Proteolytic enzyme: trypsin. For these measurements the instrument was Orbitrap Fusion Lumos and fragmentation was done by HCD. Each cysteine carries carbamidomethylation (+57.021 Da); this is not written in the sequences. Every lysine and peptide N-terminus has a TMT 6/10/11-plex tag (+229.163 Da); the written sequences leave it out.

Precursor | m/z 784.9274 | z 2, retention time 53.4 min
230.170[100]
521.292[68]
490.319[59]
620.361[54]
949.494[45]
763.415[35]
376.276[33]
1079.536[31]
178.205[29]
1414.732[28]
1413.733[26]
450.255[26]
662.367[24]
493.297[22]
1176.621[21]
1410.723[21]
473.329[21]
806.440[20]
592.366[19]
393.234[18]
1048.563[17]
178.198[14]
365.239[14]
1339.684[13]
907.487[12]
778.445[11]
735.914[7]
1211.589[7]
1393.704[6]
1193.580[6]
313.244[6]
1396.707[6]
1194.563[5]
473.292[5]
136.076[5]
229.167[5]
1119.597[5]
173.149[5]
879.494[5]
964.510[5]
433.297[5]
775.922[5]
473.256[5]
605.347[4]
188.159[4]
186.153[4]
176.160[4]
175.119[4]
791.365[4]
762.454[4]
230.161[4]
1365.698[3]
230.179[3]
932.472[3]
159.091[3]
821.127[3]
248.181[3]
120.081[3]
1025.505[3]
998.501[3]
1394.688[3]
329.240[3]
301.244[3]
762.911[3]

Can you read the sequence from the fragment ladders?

The precursor's neutral mass is 1567.840 Da, given m/z 784.9274 and charge 2+.

y ladder, starting at 19.018 for water plus a proton, read from the C-terminus:
y1 376.276: +357.258 = K(+229.16)
y2 490.319: +114.043 = N
y3 605.347: +115.028 = D
y4 662.367: +57.020 = G
y5 763.415: +101.048 = T
y6 949.494: +186.079 = W
y7 1048.563: +99.069 = V
y8 1119.597: +71.034 = A
y9 1176.621: +57.024 = G
Whole peptide (MH+) minus the last y ion: 392.23 = Y with the terminal +229.16

Stepping through the b ions from the N-terminus, beginning from a proton (1.007):
b1 393.234: +392.227 = Y with the terminal +229.16
b2 450.255: +57.021 = G
b3 521.292: +71.037 = A
b4 620.361: +99.069 = V
b5 806.440: +186.079 = W
b6 907.487: +101.047 = T
b7 964.510: +57.023 = G
b8 1079.536: +115.026 = D
b9 1193.580: +114.044 = N
MH+ minus water minus the last b ion: 357.26 = K(+229.16)

The peptide YGAVWTGDNK is the match, with a theoretical mass of 1567.840 Da.

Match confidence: confident, 99%
Ion assignments: 376.276 y1, 490.319 y2, 605.347 y3, 662.367 y4, 763.415 y5, 949.494 y6, 1048.563 y7, 1119.597 y8, 1176.621 y9, 393.234 b1, 450.255 b2, 521.292 b3, 620.361 b4, 806.440 b5, 907.487 b6, 964.510 b7, 1079.536 b8, 1193.580 b9, 473.292 y2-NH3, 932.472 y6-NH3, 365.239 a1, 493.297 a3, 592.366 a4, 778.445 a5, 879.494 a6, 775.922 precursor-H2O^2, 136.076 immonium Y, 159.091 immonium W, 230.170 whole tag